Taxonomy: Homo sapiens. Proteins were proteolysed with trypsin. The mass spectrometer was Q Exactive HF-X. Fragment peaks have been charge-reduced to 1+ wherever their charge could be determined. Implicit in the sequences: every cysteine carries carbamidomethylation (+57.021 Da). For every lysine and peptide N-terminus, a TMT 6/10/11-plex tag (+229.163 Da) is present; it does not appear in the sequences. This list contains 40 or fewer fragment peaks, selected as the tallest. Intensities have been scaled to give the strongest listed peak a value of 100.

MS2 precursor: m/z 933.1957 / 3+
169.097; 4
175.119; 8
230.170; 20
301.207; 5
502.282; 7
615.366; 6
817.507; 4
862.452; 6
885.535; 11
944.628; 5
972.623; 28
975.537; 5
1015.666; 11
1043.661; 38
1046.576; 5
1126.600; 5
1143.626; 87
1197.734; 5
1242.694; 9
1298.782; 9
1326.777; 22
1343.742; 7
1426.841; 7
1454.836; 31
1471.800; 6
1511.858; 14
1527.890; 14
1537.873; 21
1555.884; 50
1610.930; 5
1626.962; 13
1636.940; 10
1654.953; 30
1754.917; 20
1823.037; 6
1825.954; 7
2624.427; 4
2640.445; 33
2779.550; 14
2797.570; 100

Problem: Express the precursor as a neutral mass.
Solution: (m/z − 1.00728) × 3 = 2796.565 Da.

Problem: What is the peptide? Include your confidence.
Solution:
* ASNIKAPGEQTVPALNLQNAFR: secure

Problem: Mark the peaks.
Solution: {"int AP": 169.10, "y1": 175.12, "intact tag": 230.17, "b1": 301.21, "b3": 502.28, "b4": 615.37, "y7": 862.45, "a5": 944.63, "b5": 972.62, "y8": 975.54, "a6": 1015.67, "b6": 1043.66, "y9": 1046.58, "y10-17": 1126.60, "y10": 1143.63, "b8": 1197.73, "y11": 1242.69, "a9": 1298.78, "b9": 1326.78, "y12": 1343.74, "a10": 1426.84, "b10": 1454.84, "y13": 1471.80, "a11": 1527.89, "b11-18": 1537.87, "b11": 1555.88, "a12": 1626.96, "b12-18": 1636.94, "b12": 1654.95, "y16": 1754.92, "b14": 1823.04, "y17": 1825.95, "parent": 2797.57}